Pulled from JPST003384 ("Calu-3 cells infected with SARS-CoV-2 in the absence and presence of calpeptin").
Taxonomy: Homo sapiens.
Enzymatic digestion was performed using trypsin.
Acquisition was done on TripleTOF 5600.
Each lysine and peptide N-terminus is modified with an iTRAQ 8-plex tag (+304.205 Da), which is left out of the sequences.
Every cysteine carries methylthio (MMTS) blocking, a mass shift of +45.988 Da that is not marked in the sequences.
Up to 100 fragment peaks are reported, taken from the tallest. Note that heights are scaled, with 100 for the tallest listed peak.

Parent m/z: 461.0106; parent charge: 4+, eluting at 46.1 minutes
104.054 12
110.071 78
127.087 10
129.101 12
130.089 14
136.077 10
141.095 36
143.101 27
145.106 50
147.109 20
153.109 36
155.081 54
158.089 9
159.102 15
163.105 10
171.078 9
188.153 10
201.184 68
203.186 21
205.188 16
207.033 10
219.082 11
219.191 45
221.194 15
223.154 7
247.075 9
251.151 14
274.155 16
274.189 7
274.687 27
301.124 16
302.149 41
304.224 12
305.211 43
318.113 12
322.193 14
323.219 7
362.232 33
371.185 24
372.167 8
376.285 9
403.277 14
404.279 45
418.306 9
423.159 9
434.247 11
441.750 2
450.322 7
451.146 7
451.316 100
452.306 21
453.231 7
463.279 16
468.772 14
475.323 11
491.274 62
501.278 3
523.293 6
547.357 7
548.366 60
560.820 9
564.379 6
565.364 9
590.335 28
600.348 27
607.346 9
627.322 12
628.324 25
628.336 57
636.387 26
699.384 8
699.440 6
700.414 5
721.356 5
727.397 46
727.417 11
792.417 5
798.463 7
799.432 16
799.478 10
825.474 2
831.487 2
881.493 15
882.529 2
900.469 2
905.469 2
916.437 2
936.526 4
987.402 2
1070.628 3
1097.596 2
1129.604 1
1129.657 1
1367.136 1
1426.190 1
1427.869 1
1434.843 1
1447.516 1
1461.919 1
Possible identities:
- VADMALHYANK | high
Monoisotopic mass: 1840.0127 Da; Mass error: +0.3 ppm; Explained intensity: 25%; Bond coverage: 9 of 10; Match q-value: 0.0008; Protein: T-complex protein 1 subunit theta (CCT8, P50990); Location: 297-307; Organism: Homo sapiens; Order not shown by the fragments: H7-Y8
Annotation:
mz,ion
451.316,y1
110.071,imm(H)
404.279,b1
305.211,cleaved tag
590.335,b3
636.387,y3
468.772,y5 2+
104.054,imm(M)
318.113,internal ADM
475.323,b2
136.077,imm(Y)
376.285,a1
565.364,y2
560.820,y7 2+
372.167,internal HYA
792.417,b5
936.526,y5